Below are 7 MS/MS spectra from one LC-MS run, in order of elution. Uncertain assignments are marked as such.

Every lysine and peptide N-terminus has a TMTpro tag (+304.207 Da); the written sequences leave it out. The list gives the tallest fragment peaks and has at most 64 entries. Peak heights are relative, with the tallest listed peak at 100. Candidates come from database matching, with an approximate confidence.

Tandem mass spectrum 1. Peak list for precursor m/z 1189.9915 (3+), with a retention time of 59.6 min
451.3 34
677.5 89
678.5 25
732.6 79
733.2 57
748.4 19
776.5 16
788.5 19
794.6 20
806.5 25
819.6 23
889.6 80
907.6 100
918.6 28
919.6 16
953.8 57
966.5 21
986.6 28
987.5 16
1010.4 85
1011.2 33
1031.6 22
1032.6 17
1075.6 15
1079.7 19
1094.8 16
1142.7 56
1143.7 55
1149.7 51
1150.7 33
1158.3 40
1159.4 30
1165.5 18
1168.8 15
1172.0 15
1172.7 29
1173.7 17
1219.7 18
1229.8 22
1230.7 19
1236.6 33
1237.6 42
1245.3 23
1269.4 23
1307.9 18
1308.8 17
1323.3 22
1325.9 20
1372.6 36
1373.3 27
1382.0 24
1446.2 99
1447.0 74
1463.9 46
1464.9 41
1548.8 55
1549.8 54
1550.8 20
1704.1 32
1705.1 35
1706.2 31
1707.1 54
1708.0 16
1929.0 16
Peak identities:
mz,ion
451.3,y1 +K
677.5,y3 +PE
806.5,y4 +E
1079.7,y7 +SSV
1548.8,y12
748.4,b5
819.6,b6 +A
918.6,b7 +V
1031.6,b8 +L
1463.9,b9 +K
732.6,b9^2
953.8,b13^2
1010.4,b14^2 +L
788.5,y4-18
1149.7,b17-18^2
1446.2,y22^2 or b23^2
678.5,y3+i
919.6,b7+i
1032.6,b8+i
1464.9,b9+i
1549.8,y12+i
Possible identities:
1. GVSEAAVLKPSEELPAEATSSVEPEK with an M+1 precursor: 99%
Modifications: only the fixed ones; Chemical formula: C138[13C]21H263N31[15N]6O53; Intensity explained: 40%; Source protein: SR-related and CTD-associated factor 4 (SCAF4, O95104); Position in protein: 1112-1137; Organism: Homo sapiens; Precursor neutral mass: 3566.953 Da (M+1 peak); Order taken from the database: G1-A5, P10-E13, P15-T19, S20-V22, P24-E25

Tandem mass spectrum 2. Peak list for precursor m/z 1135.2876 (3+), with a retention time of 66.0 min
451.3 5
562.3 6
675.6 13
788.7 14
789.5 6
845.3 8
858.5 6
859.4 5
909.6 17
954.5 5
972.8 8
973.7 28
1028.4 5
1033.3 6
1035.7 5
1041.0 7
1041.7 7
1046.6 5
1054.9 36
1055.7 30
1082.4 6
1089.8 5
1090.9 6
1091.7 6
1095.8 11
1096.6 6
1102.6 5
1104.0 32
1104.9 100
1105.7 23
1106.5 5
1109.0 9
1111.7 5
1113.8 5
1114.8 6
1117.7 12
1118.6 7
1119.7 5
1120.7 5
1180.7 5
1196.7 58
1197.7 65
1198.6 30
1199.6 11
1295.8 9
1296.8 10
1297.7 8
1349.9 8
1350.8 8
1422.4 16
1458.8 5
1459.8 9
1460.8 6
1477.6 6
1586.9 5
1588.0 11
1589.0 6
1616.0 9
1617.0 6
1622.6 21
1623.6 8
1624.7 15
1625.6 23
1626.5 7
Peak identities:
mz,ion
858.5,y7
1196.7,y10 +PQL
1295.8,y11 +V
1458.8,y12 +Y
1586.9,y13 +Q
562.3,b2 +EQ
1349.9,b6
675.6,b6^2
845.3,b9^2 +PEL
972.8,b11^2 +QQ
1054.9,b12^2 +Y
1104.0,b13^2 +V
954.5,y8-17
788.7,b8^2 or b4
Possible identities:
1. EQPEKEPELQQYVPQLQNNTILR with an M+1 precursor: 25%
2. EQPEKEPELQ[Deamidated]QYVPQLQNNTILR: 20%
3. EQ[Deamidated]PEKEPELQQYVPQLQNNTILR: 20%
Precursor neutral mass: 3402.841 Da (M+1 peak)

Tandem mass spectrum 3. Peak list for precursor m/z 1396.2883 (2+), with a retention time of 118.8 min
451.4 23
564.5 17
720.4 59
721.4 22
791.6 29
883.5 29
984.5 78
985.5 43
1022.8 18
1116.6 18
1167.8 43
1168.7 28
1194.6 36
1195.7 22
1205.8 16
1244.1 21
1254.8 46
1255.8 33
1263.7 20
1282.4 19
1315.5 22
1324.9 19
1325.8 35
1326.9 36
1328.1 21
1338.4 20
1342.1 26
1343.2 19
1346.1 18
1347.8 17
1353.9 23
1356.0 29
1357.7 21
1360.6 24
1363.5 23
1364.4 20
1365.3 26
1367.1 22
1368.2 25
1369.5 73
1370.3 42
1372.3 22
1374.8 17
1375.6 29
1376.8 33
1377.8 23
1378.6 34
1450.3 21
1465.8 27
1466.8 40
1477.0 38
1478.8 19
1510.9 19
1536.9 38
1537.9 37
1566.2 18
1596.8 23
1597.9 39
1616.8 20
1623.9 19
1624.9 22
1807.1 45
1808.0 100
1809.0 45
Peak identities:
mz,ion
451.4,y1 +K
564.5,y2 +I
791.6,y4 +NI
1167.8,y8
1254.8,y9 +S
1325.8,y10 +A
1596.8,y13 +SLA
1807.1,y15 +PL
720.4,b4
883.5,b5 +Y
984.5,b6 +T
1194.6,b8 +PL
1465.8,b11 +SLA
1536.9,b12 +A
1623.9,b13 +S
1263.7,b9-18
1376.8,b10-18
721.4,b4+i
985.5,b6+i
1168.7,y8+i
1195.7,b8+i
1255.8,y9+i
1326.9,y10+i
1537.9,b12+i
1624.9,b13+i
Possible identities:
1. NVSDYTPLSLAASGGYVNIIK with an M+1 precursor: 98%
Modifications: only the fixed ones; Chemical formula: C114[13C]14H206N26[15N]4O38; Intensity explained: 44%; Precursor neutral mass: 2790.562 Da (M+1 peak); Order taken from the database: N1-D4, P7-L8, S9-A11, G14-V17, N18-I19

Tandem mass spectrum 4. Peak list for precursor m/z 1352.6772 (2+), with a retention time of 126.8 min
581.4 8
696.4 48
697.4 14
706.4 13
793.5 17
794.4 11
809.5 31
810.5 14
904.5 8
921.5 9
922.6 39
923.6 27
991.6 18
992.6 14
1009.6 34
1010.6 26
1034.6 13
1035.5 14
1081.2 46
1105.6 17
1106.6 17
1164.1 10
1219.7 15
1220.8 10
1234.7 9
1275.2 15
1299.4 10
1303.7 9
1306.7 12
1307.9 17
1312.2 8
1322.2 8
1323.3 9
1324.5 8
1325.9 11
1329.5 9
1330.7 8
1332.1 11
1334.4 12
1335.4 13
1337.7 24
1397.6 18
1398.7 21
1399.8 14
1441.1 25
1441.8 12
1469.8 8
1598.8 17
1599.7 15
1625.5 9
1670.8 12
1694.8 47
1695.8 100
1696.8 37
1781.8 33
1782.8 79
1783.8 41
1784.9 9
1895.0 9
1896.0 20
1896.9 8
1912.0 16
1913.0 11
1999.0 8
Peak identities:
mz,ion
706.4,y6
793.5,y7 +S
921.5,y8 +Q
1034.6,y9 +L
1105.6,y10 +A
1234.7,y11 +E
1397.6,y12 +Y
1694.8,y15 +PAE
1781.8,y16 +S
1895.0,y17 +L
581.4,b2 +FE
696.4,b3 +D
809.5,b4 +L
922.6,b5 +L
1009.6,b6 +S
1106.6,b7 +P
1306.7,b9 +AE
1469.8,b10 +Y
1598.8,b11 +E
1782.8,b13 +AL
904.5,b5-18
991.6,b6-18
697.4,b3+i
794.4,y7+i
810.5,b4+i
923.6,b5+i
992.6,b6-18+i
1010.6,b6+i
1599.7,b11+i
1783.8,b13+i
Possible identities:
1. FEDLLSPAEYEALQSPSEAFR with an M+1 precursor: 99%
Modifications: only the fixed ones; Chemical formula: C116[13C]7H184N26[15N]2O40; Intensity explained: 54%; Source protein: DNA-directed RNA polymerase I subunit RPA49 (POLR1E, Q9GZS1); Position in protein: 216-236; Organism: Homo sapiens; Precursor neutral mass: 2703.340 Da (M+1 peak); Order taken from the database: F1-E2, A8-E9, P16-R21

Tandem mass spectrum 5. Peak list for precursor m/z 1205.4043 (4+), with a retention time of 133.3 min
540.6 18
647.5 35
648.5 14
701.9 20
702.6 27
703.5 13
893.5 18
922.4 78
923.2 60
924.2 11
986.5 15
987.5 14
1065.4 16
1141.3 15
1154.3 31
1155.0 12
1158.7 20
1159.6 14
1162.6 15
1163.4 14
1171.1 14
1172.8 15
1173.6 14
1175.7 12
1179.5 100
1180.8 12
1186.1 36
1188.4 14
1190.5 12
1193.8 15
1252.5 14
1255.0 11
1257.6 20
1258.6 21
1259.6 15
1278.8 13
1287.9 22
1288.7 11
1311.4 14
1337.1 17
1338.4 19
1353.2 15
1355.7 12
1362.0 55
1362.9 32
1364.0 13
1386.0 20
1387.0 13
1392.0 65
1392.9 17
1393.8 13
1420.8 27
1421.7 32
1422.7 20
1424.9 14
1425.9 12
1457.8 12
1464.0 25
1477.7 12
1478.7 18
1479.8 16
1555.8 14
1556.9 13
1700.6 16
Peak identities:
mz,ion
647.5,y3 +PVK
540.6,y4^2 +K
922.4,y11^2
986.5,y12^2 +Q
1337.1,y18^2
1158.7,b7
1257.6,b8 +V
1420.8,b9 +Y
1477.7,b10 +G
1386.0,y7-17
648.5,y3+i
1159.6,b7+i
1387.0,y7-17+i
Possible identities:
1. YYPTAEEVYGPEVETIVQEEDTQPLTEPIIKPVK with an M+1 precursor: 55%
2. YYPTAEEVYGPEVETIVQ[Deamidated]EEDTQPLTEPIIKPVK: 15%
3. YYPTAEEVYGPEVETIVQEEDTQ[Deamidated]PLTEPIIKPVK: 15%
Precursor neutral mass: 4817.588 Da (M+1 peak)

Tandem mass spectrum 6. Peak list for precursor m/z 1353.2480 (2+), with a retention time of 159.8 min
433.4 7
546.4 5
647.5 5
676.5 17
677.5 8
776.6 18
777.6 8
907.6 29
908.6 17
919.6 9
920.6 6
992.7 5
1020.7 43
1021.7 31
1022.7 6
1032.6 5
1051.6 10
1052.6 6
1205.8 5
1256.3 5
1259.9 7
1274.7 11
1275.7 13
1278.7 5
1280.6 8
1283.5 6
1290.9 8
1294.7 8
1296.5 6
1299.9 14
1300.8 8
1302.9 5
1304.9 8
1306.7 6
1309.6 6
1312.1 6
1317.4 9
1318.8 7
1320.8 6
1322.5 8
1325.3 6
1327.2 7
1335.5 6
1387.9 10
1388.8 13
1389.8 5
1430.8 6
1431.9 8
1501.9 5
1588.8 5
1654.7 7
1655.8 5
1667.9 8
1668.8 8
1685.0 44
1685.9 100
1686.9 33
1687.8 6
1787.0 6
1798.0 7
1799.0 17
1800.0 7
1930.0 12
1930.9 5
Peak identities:
mz,ion
676.5,y6
919.6,y9 +GAD
1032.6,y10 +L
1275.7,y12 +NQ[Deamidated]
1388.8,y13 +L
1501.9,y14 +I
1588.8,y15 +S
1685.9,y16 +P
1799.0,y17 +L
1930.0,y18 +M
433.4,b1 +Q
546.4,b2 +L
647.5,b3 +T
776.6,b4 +E
907.6,b5 +M
1020.7,b6 +L
1430.8,b10
1787.0,b13 +NQ[Deamidated]L
1667.9,y16-18
1299.9,b9-18
992.7,a6
677.5,y6+i
777.6,b4+i
908.6,b5+i
920.6,y9+i
1021.7,b6+i
1389.8,y13+i
1668.8,y16-18+i
1686.9,y16+i
1800.0,y17+i
1930.9,y18+i
Possible identities:
1. QLTEMLPSILNQ[Deamidated]LGADSLTSLR: 60%
2. QLTEMLPSILN[Deamidated]QLGADSLTSLR: 30%
Source protein: Transcription factor BTF3 (BTF3, P20290); Position in protein: 142-163; Organism: Homo sapiens; Precursor neutral mass: 2704.481 Da

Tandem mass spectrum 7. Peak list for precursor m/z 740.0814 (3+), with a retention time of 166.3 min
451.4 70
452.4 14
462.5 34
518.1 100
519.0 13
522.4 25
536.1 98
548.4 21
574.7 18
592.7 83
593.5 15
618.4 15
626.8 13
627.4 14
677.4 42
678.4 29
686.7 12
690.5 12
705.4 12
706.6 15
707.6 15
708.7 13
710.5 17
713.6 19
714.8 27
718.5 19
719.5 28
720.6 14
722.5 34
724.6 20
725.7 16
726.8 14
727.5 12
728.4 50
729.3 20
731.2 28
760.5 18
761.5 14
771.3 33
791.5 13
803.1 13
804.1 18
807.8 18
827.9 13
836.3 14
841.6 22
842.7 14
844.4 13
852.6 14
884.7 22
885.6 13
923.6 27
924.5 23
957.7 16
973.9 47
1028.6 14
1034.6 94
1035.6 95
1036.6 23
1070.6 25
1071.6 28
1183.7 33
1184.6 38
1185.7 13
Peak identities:
mz,ion
677.4,y5
1034.6,y8 +PFL
518.1,y8^2
574.7,y9^2 +I
760.5,b4
923.6,b5 +Y
1070.6,b6 +F
1183.7,b7 +I
592.7,b7^2
771.3,b10^2 +PFL
627.4,b3-18
Possible identities:
1. NLIDYFIPFLPLEYR with an M+1 precursor: 40%
2. N[Deamidated]LIDYFIPFLPLEYR: 20%
The 1 Da shift has two readings: isotope or deamidation.
Precursor neutral mass: 2217.222 Da (M+1 peak)

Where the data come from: Organism(s): Homo sapiens. HEK293T cells were subjected to Torin1 treatment or withdrawal of single amino acids, and newly synthesized proteins were labelled with azidohomoalanine, enriched on streptavidin and quantified by TMTpro 16plex. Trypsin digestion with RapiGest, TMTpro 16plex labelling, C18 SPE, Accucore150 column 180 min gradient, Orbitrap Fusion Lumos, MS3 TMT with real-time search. The sample: strain: HEK293T; material: cultured cells; extract: AHA-labelled newly synthesized proteins, streptavidin enrichment. The digestion used trypsin. Spectra were acquired by CID fragmentation; the instrument was Orbitrap Fusion Lumos. The fragment scans are low resolution (about ±0.5 m/z).